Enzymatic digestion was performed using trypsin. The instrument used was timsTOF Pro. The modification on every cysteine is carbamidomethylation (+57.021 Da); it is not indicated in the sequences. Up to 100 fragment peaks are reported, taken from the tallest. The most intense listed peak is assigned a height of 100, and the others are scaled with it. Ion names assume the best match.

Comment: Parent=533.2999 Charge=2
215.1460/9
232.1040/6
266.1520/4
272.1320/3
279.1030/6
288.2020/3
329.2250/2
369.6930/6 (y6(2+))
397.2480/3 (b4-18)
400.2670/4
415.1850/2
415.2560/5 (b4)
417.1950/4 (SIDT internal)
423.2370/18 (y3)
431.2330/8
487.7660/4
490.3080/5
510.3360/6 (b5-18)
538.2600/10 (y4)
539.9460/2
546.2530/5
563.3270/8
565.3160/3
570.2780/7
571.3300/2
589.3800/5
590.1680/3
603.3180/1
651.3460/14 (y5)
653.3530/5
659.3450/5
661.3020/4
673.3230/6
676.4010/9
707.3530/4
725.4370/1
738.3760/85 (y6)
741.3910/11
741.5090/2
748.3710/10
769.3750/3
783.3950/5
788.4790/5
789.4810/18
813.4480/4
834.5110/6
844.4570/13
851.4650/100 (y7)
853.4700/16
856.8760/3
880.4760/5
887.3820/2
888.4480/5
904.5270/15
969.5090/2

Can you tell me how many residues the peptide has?
Residue count: 9.

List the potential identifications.
TLLSIDTFR (very high)

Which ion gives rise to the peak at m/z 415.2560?
It is b4 at m/z 415.2560: the first 4 residues (TLLS), charge 1+.

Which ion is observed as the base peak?
The ion observed at m/z 851.4650 is y7. It represents the last 7 residues (LSIDTFR), charge 1+.

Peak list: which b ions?
b4.

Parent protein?
Dihydropteroate synthase (Fjoh_3497, A5FE55), residues 92 to 100.